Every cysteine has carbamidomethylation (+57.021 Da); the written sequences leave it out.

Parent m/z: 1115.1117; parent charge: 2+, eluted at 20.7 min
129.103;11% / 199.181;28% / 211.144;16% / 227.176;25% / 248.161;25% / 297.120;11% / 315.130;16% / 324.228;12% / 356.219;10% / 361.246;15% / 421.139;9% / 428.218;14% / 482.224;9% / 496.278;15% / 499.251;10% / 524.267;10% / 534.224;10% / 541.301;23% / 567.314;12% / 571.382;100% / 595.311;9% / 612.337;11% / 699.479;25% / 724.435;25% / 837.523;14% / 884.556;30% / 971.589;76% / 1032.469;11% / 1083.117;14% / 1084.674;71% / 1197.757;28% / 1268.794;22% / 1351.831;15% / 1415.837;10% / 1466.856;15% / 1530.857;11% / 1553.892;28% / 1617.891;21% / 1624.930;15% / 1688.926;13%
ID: LLENAASDM[Oxidation]AIISGQKPLITK
Posterior probability: 99%
PTMs: oxidation on M9 | Molecular formula: C97H169N25O32S | Precursor mass error: +0.1 ppm | Bond coverage: 15 of 20 | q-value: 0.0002 | Protein: Large ribosomal subunit protein uL5 (rplE, Q9KNZ6) | Residues: 49-69 | Measured neutral mass: 2228.209 Da | Order not shown by the fragments: N4-A5, G14-Q15, P17-L18, T20-K21
Ion assignments:
129.103 y1-18
199.181 a2
211.144 internal-PL
227.176 b2
248.161 y2
297.120 internal-ENA-18
315.130 internal-ENA
324.228 internal-PLI
356.219 b3
361.246 y3
421.139 internal-ASDM[Oxidation]
428.218 internal-LENA
524.267 b5-17
541.301 b5
571.382 y5
595.311 b6-17
612.337 b6
699.479 y6
884.556 y8
971.589 y9
1032.469 b10
1083.117 precursor-64^2+
1084.674 y10
1197.757 y11
1268.794 y12
1351.831 y13-64
1415.837 y13
1466.856 y14-64
1530.857 y14
1553.892 y15-64
1617.891 y15
1624.930 y16-64
1688.926 y16

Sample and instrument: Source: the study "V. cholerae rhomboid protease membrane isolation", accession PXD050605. Source species: Vibrio cholerae O1 biovar El Tor str. N16961. Sample details: strain: N16961; material: membrane fraction; fraction: gel band 10. enzyme=trypsin. Data acquired on Orbitrap Fusion Lumos.